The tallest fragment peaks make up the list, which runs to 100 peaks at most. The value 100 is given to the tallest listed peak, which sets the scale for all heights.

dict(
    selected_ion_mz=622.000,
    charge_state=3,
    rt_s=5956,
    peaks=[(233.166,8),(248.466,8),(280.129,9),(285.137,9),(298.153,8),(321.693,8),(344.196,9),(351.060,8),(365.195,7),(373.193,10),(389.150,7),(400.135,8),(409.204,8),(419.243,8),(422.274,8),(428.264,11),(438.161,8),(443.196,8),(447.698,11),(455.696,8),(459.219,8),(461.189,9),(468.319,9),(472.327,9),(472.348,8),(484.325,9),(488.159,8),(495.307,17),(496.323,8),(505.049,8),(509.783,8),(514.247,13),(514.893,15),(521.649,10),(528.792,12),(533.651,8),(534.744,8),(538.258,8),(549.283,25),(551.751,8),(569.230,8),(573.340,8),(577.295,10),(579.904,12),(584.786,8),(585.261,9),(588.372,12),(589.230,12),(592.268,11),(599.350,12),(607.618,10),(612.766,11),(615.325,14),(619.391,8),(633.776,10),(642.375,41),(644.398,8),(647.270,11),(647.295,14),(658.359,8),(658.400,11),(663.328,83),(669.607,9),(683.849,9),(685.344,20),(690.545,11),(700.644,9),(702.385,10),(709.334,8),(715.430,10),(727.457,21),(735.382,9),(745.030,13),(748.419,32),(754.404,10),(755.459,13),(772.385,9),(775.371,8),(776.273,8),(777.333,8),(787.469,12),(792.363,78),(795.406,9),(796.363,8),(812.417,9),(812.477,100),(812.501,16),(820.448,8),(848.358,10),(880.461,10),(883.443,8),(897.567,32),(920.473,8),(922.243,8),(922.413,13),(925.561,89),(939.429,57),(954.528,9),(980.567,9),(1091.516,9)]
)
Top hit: RPLQFLGLFENSLC[Propionamide]R
Reliability: secure, 99%
Formula: C84H134N24O22S | Explained intensity: 43% | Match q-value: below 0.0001 | Source protein: Protein zer-1 homolog (ZER1, Q7Z7L7) | Protein positions: 324-338 | Observed mass: 1862.978 Da | Residues the ladder does not order: R1-Q4, S12-R15
Matched peaks: b5 2+ = 321.693 | b4 = 495.307 | y4 = 549.283 | b5 = 642.375 | b11 2+ = 658.359 | y5 = 663.328 | y11 2+ = 685.344 | a6 = 727.457 | b6 = 755.459 | y6 = 792.363 | b7 = 812.477 | a8 = 897.567 | y7-NH3 = 922.413 | b8 = 925.561 | y7 = 939.429 | y9-H2O = 1091.516

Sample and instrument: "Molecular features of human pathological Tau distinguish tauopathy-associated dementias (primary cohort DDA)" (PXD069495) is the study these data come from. Species of origin: Homo sapiens. The protease here was trypsin. The peptides were measured on timsTOF Pro.